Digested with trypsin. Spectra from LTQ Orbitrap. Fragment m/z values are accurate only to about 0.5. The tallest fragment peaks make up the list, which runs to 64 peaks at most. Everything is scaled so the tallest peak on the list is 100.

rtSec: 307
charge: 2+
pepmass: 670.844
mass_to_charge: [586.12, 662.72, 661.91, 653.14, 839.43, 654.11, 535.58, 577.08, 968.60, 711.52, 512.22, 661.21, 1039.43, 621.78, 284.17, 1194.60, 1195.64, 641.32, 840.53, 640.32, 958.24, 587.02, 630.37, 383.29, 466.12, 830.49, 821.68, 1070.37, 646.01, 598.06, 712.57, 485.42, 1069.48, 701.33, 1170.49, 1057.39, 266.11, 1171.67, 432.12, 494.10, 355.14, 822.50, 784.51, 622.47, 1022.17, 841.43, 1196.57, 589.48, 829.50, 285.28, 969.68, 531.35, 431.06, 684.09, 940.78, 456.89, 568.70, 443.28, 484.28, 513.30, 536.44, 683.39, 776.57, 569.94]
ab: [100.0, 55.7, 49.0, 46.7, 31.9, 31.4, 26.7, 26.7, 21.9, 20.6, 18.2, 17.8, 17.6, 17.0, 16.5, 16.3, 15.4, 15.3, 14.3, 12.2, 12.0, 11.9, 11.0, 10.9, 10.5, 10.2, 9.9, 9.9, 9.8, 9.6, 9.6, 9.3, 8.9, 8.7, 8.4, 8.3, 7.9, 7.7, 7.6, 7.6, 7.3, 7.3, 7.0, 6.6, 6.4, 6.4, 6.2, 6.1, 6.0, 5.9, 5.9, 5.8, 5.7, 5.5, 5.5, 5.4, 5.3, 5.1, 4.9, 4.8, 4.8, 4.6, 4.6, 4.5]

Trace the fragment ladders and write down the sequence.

With m/z 670.844 and charge 2+, the precursor has a neutral mass of 1339.673 Da.

From a start of water plus a proton (19.018), the y ions read from the C-terminal end:
y2 284.17: +265.15 = maybe H + K/Q; order not shown
y3 383.29: +99.12 = V
y4 512.22: +128.93 = E
y5 640.32: +128.10 = K/Q
y6 711.52: +71.20 = A
y7 839.43: +127.91 = K/Q
y8 968.60: +129.17 = E
y9 1069.48: +100.88 = T
y10 1170.49: +101.01 = T
Delta mass, final y ion to intact peptide (MH+): 170.19 = maybe A + V, or G + L/I; order not shown

Reading the b ions from the N-terminus, with a proton (1.007) as the start:
b? 630.37: +629.36 = a gap (residues unknown)
b? 701.33: +70.96 = A
b? 829.50: +128.17 = K/Q
b? 1057.39: +227.89 = maybe D + L/I, or E + V, or M + P, or N + N; order not shown
b? 1194.60: +137.21 = H
From the last b ion up to MH+ less water: 128.07 = K/Q

That gives <170.19>TTE(K/Q)A(K/Q)EVH(K/Q); these steps do not settle the rest.

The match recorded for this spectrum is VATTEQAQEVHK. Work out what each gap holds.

170.19: VA, 170.106 by calculation
Calculated mass 1339.673 Da; observed 1339.673 Da.

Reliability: confident
Ion assignments:
y2 +HK	284.17
y3 +V	383.29
y4 +E	512.22
y5 +Q	640.32
y6 +A	711.52
y7 +Q	839.43
y8 +E	968.60
y9 +T	1069.48
y10 +T	1170.49
y10^2+	586.12
y11^2+ +A	621.78
b6	630.37
b7 +A	701.33
b8 +Q	829.50
b10 +EV	1057.39
b11 +H	1194.60
y2-H2O	266.11
y5-H2O	622.47
b4-H2O	355.14
b5-H2O	484.28
b7-H2O	683.39
b10-H2O	1039.43
prec-H2O^2+	661.91
prec-NH3^2+	662.72
y4 M+1	513.30
y6 M+1	712.57
y7 M+1	840.53
y8 M+1	969.68
y10 M+1	1171.67
b11 M+1	1195.64